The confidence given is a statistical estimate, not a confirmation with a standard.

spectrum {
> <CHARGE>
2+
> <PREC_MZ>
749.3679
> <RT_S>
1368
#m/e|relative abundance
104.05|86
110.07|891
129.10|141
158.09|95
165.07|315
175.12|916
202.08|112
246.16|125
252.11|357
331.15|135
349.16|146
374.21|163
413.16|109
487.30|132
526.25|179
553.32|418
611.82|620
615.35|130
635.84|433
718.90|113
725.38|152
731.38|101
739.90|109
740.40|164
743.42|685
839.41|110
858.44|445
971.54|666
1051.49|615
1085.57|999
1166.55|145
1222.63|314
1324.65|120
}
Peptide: M(+15.99)QHNLDQQIQAR, confident
Molecular formula: C60H100N22O21S
Explained intensity: 67%
Bonds covered: 10 of 11
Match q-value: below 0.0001
Neutral mass: 1496.721 Da
Stretches of unproven order: M1-Q2
Peak identities:
- y9, 1085.57
- y1, 175.12
- imm H, 110.07
- y6, 743.42
- y8, 971.54
- y10 2+, 611.82
- y7, 858.44
- HN internal, 252.11
- y10, 1222.63
- y3, 374.21
- b3-CH4SO, 349.16
- y4, 487.30
- y5, 615.35
- y2, 246.16
- b3, 413.16
- y1-NH3, 158.09
- imm M, 104.05

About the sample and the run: Taxon: Dreissena polymorpha. The peptides result from digestion with trypsin. Instrument for these spectra: Q Exactive HF.